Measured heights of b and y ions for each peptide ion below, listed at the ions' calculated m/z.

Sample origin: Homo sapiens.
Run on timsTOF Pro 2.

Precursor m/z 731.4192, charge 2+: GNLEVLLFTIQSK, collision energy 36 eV
285.156	60	b3
362.203	28	y3
414.198	97	b4
475.287	100	y4
513.267	27	b5
576.335	55	y5
626.351	80	b6
723.404	83	y6
739.435	45	b7
836.488	100	y7
886.503	64	b8
949.572	49	y8
1048.640	55	y9
1177.683	63	y10

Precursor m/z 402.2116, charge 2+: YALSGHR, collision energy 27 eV
235.108	21	b2
312.178	32	y2
369.199	27	y3
456.231	60	y4
569.315	100	y5
640.353	48	y6

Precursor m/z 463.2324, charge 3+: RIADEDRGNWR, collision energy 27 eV
270.192	33	b2
344.686	100	y5^2
402.199	79	y6^2
428.717	82	b7^2
456.257	90	b4
532.263	30	y4
585.299	15	b5
616.294	30	y10^2

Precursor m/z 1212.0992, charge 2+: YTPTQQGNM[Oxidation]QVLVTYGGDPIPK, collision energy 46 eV
454.302	30	y4
569.329	86	y5
591.277	42	b5
683.372	61	y7
719.336	22	b6
846.436	80	y8
947.483	24	y9
1046.552	71	y10
1159.636	54	y11
1386.763	41	y13
1476.715	100	b13
1647.841	11	y15

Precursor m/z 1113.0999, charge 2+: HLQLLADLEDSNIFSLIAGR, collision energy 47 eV
379.209	100	b3
416.262	27	y4
492.293	13	b4
529.346	58	y5
605.377	83	b5
763.446	28	y7
904.525	24	b8
1077.605	17	y10
1192.632	95	y11
1321.675	28	y12
1549.786	13	y14
1620.823	25	y15

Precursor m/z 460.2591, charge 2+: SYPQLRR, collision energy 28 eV
175.119	19	y1
251.103	10	b2
331.220	15	y2
348.155	6	b3
444.304	23	y3
476.214	19	b4
572.363	35	y4
589.298	10	b5
669.415	100	y5
745.399	13	b6

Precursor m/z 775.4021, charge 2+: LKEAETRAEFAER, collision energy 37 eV
522.267	16	y4
571.309	30	b5
651.310	74	y5
672.356	17	b6
722.347	64	y6
828.457	16	b7
979.496	71	y8
1028.537	100	b9
1179.575	22	y10
1308.618	30	y11
1375.685	51	b12